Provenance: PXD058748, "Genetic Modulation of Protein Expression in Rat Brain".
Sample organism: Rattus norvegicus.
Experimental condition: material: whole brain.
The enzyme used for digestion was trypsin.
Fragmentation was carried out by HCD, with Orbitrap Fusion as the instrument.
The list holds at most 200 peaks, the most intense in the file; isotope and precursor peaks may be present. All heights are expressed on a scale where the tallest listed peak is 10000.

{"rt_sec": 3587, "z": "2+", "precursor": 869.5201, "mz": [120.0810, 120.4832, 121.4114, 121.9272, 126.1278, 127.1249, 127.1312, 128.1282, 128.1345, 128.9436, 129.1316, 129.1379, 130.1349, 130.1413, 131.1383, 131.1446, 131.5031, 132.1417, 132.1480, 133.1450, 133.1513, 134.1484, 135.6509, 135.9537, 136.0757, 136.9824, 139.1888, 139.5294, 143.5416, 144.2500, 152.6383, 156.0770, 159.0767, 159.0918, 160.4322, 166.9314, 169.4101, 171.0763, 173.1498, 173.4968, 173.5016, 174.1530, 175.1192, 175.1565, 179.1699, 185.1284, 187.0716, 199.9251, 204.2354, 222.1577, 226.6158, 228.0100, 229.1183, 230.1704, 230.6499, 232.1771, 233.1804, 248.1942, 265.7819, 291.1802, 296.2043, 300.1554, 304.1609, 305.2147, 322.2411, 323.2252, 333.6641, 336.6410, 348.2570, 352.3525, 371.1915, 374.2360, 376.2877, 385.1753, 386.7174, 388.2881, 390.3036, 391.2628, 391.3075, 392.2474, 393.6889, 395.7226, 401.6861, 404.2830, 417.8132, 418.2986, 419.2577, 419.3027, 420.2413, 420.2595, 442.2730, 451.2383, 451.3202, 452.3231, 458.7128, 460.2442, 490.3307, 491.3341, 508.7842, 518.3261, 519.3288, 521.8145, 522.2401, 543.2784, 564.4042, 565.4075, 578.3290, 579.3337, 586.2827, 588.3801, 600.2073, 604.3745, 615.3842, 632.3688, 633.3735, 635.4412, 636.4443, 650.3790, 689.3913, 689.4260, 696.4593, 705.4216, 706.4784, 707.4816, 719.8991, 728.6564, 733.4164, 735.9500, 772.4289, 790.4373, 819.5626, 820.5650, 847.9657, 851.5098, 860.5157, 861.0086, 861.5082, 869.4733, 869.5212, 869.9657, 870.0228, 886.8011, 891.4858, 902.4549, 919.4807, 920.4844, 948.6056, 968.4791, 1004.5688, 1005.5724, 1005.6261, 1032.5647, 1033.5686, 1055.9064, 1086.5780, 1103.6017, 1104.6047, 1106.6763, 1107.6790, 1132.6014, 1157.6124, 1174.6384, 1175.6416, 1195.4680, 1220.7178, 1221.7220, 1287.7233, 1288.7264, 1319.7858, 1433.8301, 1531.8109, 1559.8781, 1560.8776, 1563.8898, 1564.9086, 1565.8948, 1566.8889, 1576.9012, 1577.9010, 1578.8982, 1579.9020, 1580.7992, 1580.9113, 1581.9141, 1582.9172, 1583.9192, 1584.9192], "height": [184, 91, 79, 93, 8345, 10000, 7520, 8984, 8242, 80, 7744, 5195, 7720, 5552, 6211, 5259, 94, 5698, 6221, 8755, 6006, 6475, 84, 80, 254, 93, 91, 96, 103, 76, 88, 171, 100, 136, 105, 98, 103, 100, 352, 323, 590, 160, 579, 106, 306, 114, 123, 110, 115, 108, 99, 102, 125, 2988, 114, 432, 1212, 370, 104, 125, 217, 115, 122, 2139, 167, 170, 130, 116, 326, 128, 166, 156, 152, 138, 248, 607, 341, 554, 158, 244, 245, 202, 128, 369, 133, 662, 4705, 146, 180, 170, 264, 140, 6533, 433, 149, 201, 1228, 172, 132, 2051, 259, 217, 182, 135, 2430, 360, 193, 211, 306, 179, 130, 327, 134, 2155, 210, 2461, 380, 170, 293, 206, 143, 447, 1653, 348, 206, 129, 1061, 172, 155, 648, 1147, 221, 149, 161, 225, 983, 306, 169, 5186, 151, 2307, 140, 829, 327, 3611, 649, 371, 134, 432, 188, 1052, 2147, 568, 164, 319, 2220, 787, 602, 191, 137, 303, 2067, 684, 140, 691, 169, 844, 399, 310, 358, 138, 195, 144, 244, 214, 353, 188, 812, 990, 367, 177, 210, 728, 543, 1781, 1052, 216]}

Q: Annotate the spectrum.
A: 451.3202 [y1 +K(+304.21)], 564.4042 [y2 +I], 635.4412 [y3 +A], 706.4784 [y4 +A], 819.5626 [y5 +L], 948.6056 [y6 +E], 1005.6261 [y7 +G], 1106.6763 [y8 +T], 1220.7178 [y9 +N], 1319.7858 [y10 +V], 419.2577 [b1 +(+304.21)-N], 518.3261 [b2 +V], 632.3688 [b3 +N], 733.4164 [b4 +T], 790.4373 [b5 +G], 919.4807 [b6 +E], 1032.5647 [b7 +L], 1103.6017 [b8 +A], 1174.6384 [b9 +A], 1287.7233 [b10 +I], 772.4289 [b5-H2O], 902.4549 [b6-NH3], 1086.5780 [b8-NH3], 1157.6124 [b9-NH3], 391.2628 [a1], 490.3307 [a2], 604.3745 [a3], 705.4216 [a4], 891.4858 [a6], 1004.5688 [a7], 860.5157 [precursor-H2O^2], 861.0086 [precursor-NH3^2], 869.5212 [precursor^2], 159.0767 [int TG], 185.1284 [int LA], 187.0716 [int GE], 300.1554 [int GEL], 371.1915 [int GELA], 305.2147 [cleaved tag], 126.1278 [reporter], 127.1249 [reporter], 127.1312 [reporter], 128.1282 [reporter], 128.1345 [reporter], 129.1316 [reporter], 129.1379 [reporter], 130.1349 [reporter], 130.1413 [reporter], 131.1383 [reporter], 131.1446 [reporter], 132.1417 [reporter], 132.1480 [reporter], 133.1450 [reporter], 133.1513 [reporter], 134.1484 [reporter], 420.2595 [b1 isotope], 452.3231 [y1 isotope], 491.3341 [a2 isotope], 519.3288 [b2 isotope], 565.4075 [y2 isotope], 633.3735 [b3 isotope], 636.4443 [y3 isotope], 707.4816 [y4 isotope], 820.5650 [y5 isotope], 861.5082 [precursor-NH3^2 isotope], 870.0228 [precursor^2 isotope], 920.4844 [b6 isotope], 1005.5724 [a7 isotope], 1033.5686 [b7 isotope], 1104.6047 [b8 isotope], 1107.6790 [y8 isotope], 1175.6416 [b9 isotope], 1221.7220 [y9 isotope], 1288.7264 [b10 isotope]

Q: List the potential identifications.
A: (+304.21)-NVNTGELAAIK(+304.21)
Assignment confidence: secure

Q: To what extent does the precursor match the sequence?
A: Compared with the calculated m/z (869.5214), the error amounts to -1.5 ppm.

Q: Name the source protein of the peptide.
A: Mitogen-activated protein kinase kinase kinase kinase 3 (Map4k3, Q924I2), residues 35 to 45.